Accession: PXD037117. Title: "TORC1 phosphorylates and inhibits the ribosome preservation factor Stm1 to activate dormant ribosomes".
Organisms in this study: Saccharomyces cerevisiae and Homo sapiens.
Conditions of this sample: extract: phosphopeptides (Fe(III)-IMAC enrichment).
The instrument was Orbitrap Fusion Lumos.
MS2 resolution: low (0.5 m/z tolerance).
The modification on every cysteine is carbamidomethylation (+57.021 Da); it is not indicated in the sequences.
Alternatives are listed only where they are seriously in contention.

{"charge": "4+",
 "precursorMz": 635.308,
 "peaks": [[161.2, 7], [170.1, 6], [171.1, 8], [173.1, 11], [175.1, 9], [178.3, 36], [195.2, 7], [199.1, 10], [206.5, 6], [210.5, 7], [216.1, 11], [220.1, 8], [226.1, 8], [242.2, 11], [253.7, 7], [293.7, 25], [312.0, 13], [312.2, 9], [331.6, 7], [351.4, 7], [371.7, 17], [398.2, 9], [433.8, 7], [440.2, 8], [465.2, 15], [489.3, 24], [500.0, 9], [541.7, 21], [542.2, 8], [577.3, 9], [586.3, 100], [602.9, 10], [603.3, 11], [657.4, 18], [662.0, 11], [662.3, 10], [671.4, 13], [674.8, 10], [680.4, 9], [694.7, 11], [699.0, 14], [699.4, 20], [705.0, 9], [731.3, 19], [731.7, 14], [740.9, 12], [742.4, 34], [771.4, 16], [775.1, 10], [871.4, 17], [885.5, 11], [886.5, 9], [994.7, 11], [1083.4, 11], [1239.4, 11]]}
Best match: no peptide assigned